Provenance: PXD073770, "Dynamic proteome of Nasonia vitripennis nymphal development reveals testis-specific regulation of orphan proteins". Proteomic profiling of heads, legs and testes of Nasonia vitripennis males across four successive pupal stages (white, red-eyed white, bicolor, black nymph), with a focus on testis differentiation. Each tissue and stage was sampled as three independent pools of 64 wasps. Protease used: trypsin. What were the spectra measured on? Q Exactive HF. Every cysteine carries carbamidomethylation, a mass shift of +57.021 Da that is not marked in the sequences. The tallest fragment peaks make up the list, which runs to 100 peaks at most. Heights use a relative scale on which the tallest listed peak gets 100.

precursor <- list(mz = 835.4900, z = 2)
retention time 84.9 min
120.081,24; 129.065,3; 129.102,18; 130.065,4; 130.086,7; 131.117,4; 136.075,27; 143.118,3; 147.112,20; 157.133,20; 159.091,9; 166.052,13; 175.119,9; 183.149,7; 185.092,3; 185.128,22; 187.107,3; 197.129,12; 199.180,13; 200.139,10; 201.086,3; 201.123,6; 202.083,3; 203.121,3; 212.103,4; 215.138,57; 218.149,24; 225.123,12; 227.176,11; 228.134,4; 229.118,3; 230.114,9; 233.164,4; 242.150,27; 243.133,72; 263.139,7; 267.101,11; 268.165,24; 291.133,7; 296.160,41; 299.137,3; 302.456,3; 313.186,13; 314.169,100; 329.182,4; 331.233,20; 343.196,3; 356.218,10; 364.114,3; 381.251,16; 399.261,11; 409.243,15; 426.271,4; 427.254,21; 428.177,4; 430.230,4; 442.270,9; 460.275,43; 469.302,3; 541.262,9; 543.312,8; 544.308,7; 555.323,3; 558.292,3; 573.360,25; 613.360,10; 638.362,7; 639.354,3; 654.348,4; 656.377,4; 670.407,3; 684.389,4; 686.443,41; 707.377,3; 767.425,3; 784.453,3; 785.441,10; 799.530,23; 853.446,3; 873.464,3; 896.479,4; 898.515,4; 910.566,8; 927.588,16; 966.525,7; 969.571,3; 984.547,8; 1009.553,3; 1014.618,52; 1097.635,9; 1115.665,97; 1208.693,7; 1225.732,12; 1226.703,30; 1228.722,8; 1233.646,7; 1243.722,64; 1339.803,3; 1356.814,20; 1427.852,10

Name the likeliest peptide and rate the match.
ELALQTSQILIELAK
Conf.: near certain

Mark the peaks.
147.112 [y1]; 218.149 [y2]; 331.233 [y3]; 460.275 [y4]; 573.360 [y5]; 686.443 [y6]; 799.530 [y7]; 927.588 [y8]; 1014.618 [y9]; 1115.665 [y10]; 1243.722 [y11]; 1356.814 [y12]; 1427.852 [y13]; 243.133 [b2]; 314.169 [b3]; 427.254 [b4]; 129.102 [y1-H2O]; 130.086 [y1-NH3]; 200.139 [y2-H2O]; 201.123 [y2-NH3]; 442.270 [y4-H2O]; 910.566 [y8-NH3]; 1226.703 [y11-NH3]; 613.360 [y11-H2O^2]; 225.123 [b2-H2O]; 296.160 [b3-H2O]; 409.243 [b4-H2O]; 853.446 [b8-H2O]; 966.525 [b9-H2O]; 215.138 [a2]; 399.261 [a4]; 157.133 [internal LA-CO]; 185.128 [internal LA]; 199.180 [internal IL-CO]; 212.103 [internal QT-H2O]; 227.176 [internal IL]; 230.114 [internal QT]; 242.150 [internal LQ]; 313.186 [internal ALQ]; 329.182 [internal SQI]; 343.196 [internal LQT]; 356.218 [internal LIE]; 426.271 [internal LALQ]; 430.230 [internal LQTS]; 469.302 [internal ILIE]